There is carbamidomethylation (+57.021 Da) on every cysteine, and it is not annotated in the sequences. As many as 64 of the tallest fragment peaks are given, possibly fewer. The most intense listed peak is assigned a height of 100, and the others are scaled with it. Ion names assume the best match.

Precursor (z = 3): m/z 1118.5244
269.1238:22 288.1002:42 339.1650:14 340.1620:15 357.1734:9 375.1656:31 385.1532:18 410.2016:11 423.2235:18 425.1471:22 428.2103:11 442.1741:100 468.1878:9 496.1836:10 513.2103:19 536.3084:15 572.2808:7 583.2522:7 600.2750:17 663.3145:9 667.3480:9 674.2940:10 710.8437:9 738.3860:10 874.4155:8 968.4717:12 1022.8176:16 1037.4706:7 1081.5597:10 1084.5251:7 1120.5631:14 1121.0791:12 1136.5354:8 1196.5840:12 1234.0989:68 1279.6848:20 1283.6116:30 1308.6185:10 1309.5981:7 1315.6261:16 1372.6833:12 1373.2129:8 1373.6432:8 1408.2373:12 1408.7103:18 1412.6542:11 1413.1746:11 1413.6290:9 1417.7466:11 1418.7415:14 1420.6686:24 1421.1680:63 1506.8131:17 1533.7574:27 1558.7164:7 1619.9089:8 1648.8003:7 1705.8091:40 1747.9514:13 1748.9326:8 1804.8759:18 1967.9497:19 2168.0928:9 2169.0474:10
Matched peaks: 423.2235 is y3 +FEK, 536.3084 is y4 +L, 667.3480 is y5 +M, 738.3860 is y6 +A, 968.4717 is y8 +TE, 1081.5597 is y9 +I, 1196.5840 is y10 +D, 1283.6116 is y11 +S, 1420.6686 is y12 +H, 710.8437 is y12++, 1533.7574 is y13 +L, 1648.8003 is y14 +D, 1705.8091 is y15 +G, 1804.8759 is y16 +V, 1967.9497 is y17 +Y, 1084.5251 is y19++ +SL, 1234.0989 is y22++ +PMA, 1315.6261 is y23++ +Y, 1421.1680 is y25++ +PN, 1022.8176 is y28+++ +PGA, 288.1002 is b2 +[+42.0106]-MN, 385.1532 is b3 +P, 442.1741 is b4 +G, 513.2103 is b5 +A, 1412.6542 is y25-NH3++, 425.1471 is b4-NH3, 496.1836 is b5-NH3, 269.1238 is NPG internal, 340.1620 is NPGA internal, 375.1656 is PNY internal, 600.2750 is PGAPNY internal, 663.3145 is PMASLY internal, 674.2940 is PNYPMA internal
Call: [+42.0106]-MNPGAPNYPMASLYVGDLHSDITEAMLFEK (99%)
Modifications: acetylation on the N-terminus | Calculated mass: 3352.5454 Da | Mass error: +1.8 ppm | Share of listed intensity explained: 70% | Bonds covered: 21 of 29 | Protein match: Polyadenylate-binding protein (100113726, A0A7M7J6Q0) | Location: 1-30 | Taxon: Nasonia vitripennis | Neutral mass: 3352.551 Da

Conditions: The sample analysed here came from Nasonia vitripennis. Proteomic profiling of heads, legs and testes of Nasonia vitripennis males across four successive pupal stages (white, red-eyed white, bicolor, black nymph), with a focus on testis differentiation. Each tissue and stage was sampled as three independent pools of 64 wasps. The protein sample was treated with trypsin for digestion. Recorded on Q Exactive HF.